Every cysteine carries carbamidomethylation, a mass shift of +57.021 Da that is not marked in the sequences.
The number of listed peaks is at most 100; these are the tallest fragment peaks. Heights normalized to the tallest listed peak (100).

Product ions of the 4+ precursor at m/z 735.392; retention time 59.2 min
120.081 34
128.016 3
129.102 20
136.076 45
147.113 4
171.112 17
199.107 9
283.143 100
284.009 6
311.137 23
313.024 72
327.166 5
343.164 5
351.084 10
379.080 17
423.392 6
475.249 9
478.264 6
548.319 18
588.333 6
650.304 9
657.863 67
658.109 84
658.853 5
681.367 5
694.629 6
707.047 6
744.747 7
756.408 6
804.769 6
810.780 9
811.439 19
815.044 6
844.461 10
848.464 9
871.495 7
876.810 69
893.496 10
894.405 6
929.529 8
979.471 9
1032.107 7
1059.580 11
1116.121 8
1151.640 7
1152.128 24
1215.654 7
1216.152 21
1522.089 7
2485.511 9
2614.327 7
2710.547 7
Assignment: YFPTQALNFAFKDKYKQIFLGGVDK
How sure: 90%
Alternative assignments: none in contention
Chemical formula: C142H208N32O36
Calculated monoisotopic mass: 2937.5429 Da
Bonds covered: 11 of 24
Residues the ladder does not order: N8-A10, F11-F19, G21-D24
What each peak is: 283.143 is a2+; 658.109 is y23++++ M+1; 876.810 is y23+++; 657.863 is y23++++; 136.076 is immonium Y; 120.081 is immonium F; 311.137 is b2+; 129.102 is y1-H2O+; 811.439 is y14-NH3++; 548.319 is internal KYKQ; 171.112 is internal LG; 1059.580 is y18++; 893.496 is y15++; 844.461 is y22+++; 199.107 is internal PT; 475.249 is y5+; 810.780 is y21+++; 1116.121 is y19++; 1215.654 is y21++; 1151.640 is y20++; 694.629 is y24++++; 588.333 is y6+; 327.166 is internal PTQ; 147.113 is y1+

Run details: The sample was sourced from Homo sapiens. Proteins were subjected to digestion with trypsin. Fragmentation method: HCD.